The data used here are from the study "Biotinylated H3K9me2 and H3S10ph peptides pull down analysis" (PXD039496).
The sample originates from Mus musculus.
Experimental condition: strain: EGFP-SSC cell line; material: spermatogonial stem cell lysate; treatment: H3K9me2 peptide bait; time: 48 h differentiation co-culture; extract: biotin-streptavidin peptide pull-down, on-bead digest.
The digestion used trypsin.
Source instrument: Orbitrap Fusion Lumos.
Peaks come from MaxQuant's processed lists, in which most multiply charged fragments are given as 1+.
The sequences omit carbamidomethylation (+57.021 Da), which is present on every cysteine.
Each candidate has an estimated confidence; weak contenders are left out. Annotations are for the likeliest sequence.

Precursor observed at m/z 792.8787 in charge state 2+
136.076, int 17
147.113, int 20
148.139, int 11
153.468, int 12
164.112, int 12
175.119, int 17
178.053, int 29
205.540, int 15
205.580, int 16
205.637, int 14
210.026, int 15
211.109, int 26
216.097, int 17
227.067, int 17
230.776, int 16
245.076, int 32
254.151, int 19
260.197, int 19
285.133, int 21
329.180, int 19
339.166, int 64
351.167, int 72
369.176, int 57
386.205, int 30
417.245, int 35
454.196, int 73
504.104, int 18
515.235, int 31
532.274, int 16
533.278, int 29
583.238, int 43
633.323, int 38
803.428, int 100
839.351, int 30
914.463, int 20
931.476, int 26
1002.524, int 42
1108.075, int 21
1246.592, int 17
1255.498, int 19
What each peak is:
m/z 147.113: y1
m/z 417.245: y4
m/z 532.274: y5
m/z 633.323: y6
m/z 803.428: y8
m/z 931.476: y9
m/z 1002.524: y10
m/z 1246.592: y12
m/z 211.109: b2
m/z 339.166: b3
m/z 454.196: b4
m/z 583.238: b5
m/z 839.351: b8
m/z 329.180: y3-NH3
m/z 914.463: y9-NH3
m/z 227.067: int DE-H2O
m/z 245.076: int DE
Best hit: (-17.03)-QVQDEAQGLTDAQAK (prob. 99%)
Theoretical neutral mass: 1583.7427 Da
Matched intensity: 54%
Bonds covered: 11 of 14
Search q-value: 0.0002
Neutral mass: 1583.743 Da
Order taken from the database: Q1-V2, A12-A14